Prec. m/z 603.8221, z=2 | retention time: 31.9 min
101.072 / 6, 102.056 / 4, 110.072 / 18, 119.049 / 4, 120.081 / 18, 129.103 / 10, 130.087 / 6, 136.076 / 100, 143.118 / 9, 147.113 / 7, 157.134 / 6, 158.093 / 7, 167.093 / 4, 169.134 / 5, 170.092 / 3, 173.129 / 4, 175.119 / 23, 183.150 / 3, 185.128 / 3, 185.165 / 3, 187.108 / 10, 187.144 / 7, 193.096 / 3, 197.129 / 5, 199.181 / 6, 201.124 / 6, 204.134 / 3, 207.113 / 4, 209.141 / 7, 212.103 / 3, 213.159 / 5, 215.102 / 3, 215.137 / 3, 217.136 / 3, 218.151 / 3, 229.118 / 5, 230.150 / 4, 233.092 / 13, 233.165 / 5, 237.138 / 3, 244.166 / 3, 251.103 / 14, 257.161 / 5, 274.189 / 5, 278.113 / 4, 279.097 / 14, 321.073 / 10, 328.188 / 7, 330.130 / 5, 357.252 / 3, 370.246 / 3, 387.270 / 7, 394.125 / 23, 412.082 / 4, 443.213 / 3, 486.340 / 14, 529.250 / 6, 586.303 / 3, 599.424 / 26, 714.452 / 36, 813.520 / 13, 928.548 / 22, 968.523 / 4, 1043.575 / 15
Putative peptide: YDDVDIVIVR - very high, 99%
PTMs: none
Molecular formula: C54H87N13O18
Calculated monoisotopic mass: 1205.6292 Da
Mass error: +0.4 ppm
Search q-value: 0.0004
Observed mass: 1205.630 Da
Marked peaks: 175.119 y1 | 274.189 y2 | 387.270 y3 | 486.340 y4 | 599.424 y5 | 714.452 y6 | 813.520 y7 | 928.548 y8 | 1043.575 y9 | 279.097 b2 | 394.125 b3 | 158.093 y1-NH3 | 257.161 y2-NH3 | 370.246 y3-NH3 | 251.103 a2 | 185.165 internal IV-CO | 187.108 internal DV-CO | 201.124 internal DI-CO | 213.159 internal IV | 215.102 internal DV | 229.118 internal DI | 328.188 internal VDI | 330.130 internal DDV | 443.213 internal DVDI | 136.076 Y immonium

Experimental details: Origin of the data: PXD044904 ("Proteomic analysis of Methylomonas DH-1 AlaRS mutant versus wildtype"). Sample species: Methylomonas sp. The study asks why a single-point mutation (L219M) in alanyl-tRNA synthetase raises lactate tolerance in the methanotroph Methylomonas sp. DH-1. Whole-cell proteomes of strains carrying wild-type AlaRS or AlaRS L219M were compared under normal growth and lactate stress. The sample: strain: DH-1; material: cells; medium: nitrate mineral salts medium with 20% methane. The proteins underwent trypsin digestion. MS2 spectra: HCD, acquired on Q Exactive Plus.